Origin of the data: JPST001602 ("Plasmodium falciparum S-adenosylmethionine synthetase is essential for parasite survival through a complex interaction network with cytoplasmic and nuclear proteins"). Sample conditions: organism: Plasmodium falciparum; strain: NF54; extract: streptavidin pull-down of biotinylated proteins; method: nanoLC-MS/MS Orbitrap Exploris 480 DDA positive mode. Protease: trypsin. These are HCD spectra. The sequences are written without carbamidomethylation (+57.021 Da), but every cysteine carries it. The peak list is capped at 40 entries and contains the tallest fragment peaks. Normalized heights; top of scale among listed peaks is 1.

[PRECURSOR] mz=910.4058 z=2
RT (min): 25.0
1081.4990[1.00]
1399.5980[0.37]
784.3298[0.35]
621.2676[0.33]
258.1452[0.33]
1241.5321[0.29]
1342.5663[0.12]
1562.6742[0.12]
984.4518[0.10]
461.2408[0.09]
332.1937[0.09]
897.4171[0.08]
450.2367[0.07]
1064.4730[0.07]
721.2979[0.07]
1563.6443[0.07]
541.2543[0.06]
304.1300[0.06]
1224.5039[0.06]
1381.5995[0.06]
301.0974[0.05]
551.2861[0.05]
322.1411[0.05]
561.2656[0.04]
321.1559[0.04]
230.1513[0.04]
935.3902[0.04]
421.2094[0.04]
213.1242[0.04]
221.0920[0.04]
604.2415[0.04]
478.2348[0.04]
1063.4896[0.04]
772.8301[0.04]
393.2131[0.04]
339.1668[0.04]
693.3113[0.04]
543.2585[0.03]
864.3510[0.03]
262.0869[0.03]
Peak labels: internal-YG (221.0920), a3 (230.1513), b3 (258.1452), internal-TC (262.0869), internal-YGT-H2O (304.1300), internal-YGT (322.1411), y3 (332.1937), a4 (393.2131), b4 (421.2094), a5 (450.2367), y4 (461.2408), b5 (478.2348), y9++ (541.2543), b6-H2O (561.2656), y5-NH3 (604.2415), y5 (621.2676), b7-H2O (721.2979), y13-H2O++ (772.8301), y6 (784.3298), y7 (897.4171), y8 (984.4518), y9-H2O (1063.4896), y9-NH3 (1064.4730), y9 (1081.4990), y10-NH3 (1224.5039), y10 (1241.5321), y11 (1342.5663), y12-H2O (1381.5995), y12 (1399.5980), y13 (1562.6742)
Top candidate: SGIYGTCPSIYCENAK
Confidence: high, 99%
Runners-up: none close
Modifications: only the fixed ones
Molecular formula: C77H118N20O27S2
Monoisotopic mass: 1818.7917 Da
Precursor error: +3.0 ppm
Share of listed intensity explained: 91%
Neutral mass: 1818.797 Da
Order taken from the database: S1-I3, N14-K16